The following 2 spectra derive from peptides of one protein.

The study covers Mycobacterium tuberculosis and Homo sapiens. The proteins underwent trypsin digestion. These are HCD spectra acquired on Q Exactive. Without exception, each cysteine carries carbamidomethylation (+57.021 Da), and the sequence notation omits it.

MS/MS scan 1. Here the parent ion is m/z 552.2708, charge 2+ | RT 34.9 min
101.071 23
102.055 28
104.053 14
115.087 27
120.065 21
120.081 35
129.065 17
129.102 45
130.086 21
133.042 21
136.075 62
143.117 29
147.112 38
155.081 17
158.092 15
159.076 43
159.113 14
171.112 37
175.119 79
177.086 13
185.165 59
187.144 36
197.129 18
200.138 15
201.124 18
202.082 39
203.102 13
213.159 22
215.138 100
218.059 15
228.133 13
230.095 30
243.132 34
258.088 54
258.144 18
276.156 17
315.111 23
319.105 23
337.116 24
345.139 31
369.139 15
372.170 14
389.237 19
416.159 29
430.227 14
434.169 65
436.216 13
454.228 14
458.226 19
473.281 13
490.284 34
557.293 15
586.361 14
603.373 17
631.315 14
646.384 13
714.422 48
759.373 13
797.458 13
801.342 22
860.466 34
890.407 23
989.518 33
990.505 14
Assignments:
mz,ion
120.065,y1
177.086,y2
337.116,y3
434.169,y4
213.159,b2
557.293,b5
102.055,y1-H2O
159.076,y2-H2O
319.105,y3-H2O
416.159,y4-H2O
185.165,a2
133.042,immonium C(cam)
Putative IDs:
* IVTENIPCGT (99%)

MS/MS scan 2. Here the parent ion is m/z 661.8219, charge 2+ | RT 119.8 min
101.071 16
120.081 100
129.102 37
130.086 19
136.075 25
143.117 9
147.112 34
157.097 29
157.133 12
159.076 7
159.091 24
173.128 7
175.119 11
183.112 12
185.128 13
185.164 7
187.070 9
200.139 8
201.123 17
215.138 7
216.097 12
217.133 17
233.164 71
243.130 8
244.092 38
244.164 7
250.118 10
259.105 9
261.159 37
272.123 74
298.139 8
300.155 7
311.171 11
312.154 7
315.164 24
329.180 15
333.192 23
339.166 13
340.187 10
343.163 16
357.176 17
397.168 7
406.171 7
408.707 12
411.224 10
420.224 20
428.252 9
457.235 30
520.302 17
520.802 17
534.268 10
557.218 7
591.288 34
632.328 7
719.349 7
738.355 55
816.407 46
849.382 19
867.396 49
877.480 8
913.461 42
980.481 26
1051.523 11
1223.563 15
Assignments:
mz,ion
147.112,y1
333.192,y2
420.224,y3
534.268,y4
591.288,y5
738.355,y6
867.396,y7
980.481,y8
1051.523,y9
1223.563,y11
157.097,b2
272.123,b3
343.163,b4
130.086,y1-NH3
849.382,y7-H2O
129.102,a2
315.164,a4
157.133,int(AL-CO)
159.076,int(DA-CO)
185.128,int(AL)
187.070,int(DA)
244.092,int(GDA)
259.105,int(GNS)
300.155,int(DAL)
357.176,int(GDAL)
406.171,int(FGNS)
120.081,immonium F
159.091,immonium W
Putative IDs:
* VGDALEFGNSWK (99%)

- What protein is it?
  Mucin-5B (MUC5B, Q9HC84, Homo sapiens).